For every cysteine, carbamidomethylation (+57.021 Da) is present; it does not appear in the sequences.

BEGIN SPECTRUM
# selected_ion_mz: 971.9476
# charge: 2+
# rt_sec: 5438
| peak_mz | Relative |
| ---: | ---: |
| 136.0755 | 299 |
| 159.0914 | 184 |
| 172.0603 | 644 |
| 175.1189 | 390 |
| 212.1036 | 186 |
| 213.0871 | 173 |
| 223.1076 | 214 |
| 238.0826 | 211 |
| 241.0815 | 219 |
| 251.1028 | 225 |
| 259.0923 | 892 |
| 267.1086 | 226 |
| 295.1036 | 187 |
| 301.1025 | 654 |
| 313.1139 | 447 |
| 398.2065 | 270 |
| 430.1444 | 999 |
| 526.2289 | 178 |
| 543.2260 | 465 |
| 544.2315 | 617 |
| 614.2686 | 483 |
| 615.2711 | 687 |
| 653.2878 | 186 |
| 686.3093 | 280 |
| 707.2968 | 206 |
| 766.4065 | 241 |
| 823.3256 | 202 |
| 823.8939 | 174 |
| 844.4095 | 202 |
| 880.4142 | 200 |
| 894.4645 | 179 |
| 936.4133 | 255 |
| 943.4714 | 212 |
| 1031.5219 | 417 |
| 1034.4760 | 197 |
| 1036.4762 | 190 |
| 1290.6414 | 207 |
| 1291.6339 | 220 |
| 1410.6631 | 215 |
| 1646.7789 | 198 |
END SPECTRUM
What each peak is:
  136.0755 immonium Y
  175.1189 y1
  766.4065 y6
  894.4645 y7
  1031.5219 y8
  1410.6631 y11
Peptide call: TNM(ox)LGYTDHQFTELTR, probability 0.80
Observed mass: 1941.881 Da

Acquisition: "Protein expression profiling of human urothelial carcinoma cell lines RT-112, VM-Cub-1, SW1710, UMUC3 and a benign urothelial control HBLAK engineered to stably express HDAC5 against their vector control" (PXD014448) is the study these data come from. Taxonomy: Homo sapiens. Digestion of the proteins employed trypsin. Peptides were fragmented with HCD and the spectra were recorded on Q Exactive.